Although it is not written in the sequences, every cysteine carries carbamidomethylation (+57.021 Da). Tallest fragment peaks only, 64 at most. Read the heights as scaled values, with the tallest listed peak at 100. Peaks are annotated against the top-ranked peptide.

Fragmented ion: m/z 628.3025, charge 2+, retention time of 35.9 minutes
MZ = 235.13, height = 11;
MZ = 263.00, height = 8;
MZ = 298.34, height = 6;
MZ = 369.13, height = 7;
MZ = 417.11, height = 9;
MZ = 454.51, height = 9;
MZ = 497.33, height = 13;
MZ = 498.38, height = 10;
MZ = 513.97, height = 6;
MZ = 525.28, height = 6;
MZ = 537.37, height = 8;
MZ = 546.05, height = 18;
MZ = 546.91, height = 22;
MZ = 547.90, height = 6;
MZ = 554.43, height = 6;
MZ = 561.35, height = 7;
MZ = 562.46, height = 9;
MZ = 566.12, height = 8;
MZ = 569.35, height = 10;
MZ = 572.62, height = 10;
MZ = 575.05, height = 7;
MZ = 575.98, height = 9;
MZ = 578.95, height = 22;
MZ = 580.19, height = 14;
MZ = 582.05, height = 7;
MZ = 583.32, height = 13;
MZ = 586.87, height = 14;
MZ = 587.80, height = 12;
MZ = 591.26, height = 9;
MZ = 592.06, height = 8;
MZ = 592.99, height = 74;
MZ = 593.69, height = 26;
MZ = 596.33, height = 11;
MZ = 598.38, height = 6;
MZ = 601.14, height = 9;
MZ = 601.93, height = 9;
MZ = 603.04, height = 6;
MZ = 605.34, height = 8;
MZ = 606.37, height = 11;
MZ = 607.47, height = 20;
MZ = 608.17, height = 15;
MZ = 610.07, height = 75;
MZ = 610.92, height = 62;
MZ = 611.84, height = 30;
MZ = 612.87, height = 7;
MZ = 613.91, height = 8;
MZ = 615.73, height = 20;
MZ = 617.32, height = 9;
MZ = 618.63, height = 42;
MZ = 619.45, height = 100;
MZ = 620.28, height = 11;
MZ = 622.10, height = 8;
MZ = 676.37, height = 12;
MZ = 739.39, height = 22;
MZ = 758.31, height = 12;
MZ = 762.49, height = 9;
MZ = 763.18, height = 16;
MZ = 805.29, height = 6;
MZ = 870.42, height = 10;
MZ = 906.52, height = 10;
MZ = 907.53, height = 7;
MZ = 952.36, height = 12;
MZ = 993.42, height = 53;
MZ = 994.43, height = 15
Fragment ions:
m/z 417.11: y3
m/z 676.37: y5
m/z 805.29: y6
m/z 906.52: y7
m/z 993.42: y8
m/z 497.33: y8++
m/z 578.95: y9++
m/z 263.00: b2
m/z 952.36: b8
m/z 235.13: a2
m/z 619.45: p-H2O++
m/z 907.53: y7 13C
m/z 994.43: y8 13C
Proposed sequence: VYSTECVIER (prob. 99%)
Mods: only the fixed ones
Formula: C53H86N14O19S
Explained intensity: 26%
Measured neutral mass: 1254.590 Da
Stretches of unproven order: C6-V7, E9-R10

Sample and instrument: Enzymatic digestion was performed using trypsin. Ions fragmented via CID. Low-resolution MS/MS; allow 0.5 m/z on fragment masses.